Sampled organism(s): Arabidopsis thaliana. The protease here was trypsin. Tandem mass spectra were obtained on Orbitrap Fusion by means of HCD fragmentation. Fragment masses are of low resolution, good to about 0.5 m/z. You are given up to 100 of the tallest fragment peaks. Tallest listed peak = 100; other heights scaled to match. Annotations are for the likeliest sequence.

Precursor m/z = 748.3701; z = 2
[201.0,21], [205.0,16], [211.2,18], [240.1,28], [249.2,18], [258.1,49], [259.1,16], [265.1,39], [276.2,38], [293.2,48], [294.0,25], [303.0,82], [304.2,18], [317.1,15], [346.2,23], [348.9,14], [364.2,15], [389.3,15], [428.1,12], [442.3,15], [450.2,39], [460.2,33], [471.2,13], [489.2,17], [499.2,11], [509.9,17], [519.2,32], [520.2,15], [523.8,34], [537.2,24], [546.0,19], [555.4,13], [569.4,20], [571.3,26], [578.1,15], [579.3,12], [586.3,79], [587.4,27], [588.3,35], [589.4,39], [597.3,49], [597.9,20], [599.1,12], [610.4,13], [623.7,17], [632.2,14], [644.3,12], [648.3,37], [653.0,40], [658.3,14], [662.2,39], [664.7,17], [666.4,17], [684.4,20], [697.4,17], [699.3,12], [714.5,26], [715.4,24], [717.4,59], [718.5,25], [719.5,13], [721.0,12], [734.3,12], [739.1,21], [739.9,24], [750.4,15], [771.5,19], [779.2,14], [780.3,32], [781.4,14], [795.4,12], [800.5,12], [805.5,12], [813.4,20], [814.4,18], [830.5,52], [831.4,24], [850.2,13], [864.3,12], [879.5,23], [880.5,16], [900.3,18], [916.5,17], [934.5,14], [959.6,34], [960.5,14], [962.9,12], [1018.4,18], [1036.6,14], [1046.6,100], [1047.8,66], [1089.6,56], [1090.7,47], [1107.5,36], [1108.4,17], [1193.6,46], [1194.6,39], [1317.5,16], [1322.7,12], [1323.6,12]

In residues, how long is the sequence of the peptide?
Peptide length = 12 residues.

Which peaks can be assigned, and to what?
276.2 = y2; 303.0 = b2; 389.3 = y3; 450.2 = b3; 460.2 = y4; 519.2 = b4-H2O; 523.8 = y9++; 537.2 = b4; 571.3 = y5-H2O; 589.4 = y5; 597.3 = y10++; 648.3 = b5-H2O; 662.2 = y11++; 717.4 = y6; 718.5 = y6 iso1; 813.4 = y7-NH3; 830.5 = y7; 831.4 = y7 iso1; 879.5 = a7; 959.6 = y8; 960.5 = y8 iso1; 1018.4 = b8-H2O; 1036.6 = b8; 1046.6 = y9; 1107.5 = b9; 1108.4 = b9 iso1; 1193.6 = y10; 1194.6 = y10 iso1; 1322.7 = y11; 1323.6 = y11 iso1

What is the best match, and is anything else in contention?
[Acetyl]-MEFSELKEAIEK (prob. 0.99)

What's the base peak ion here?
The ion y9 accounts for m/z 1046.6: the last 9 residues (SELKEAIEK), charge 1+.

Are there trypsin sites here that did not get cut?
Yes: after K7 (1 in all).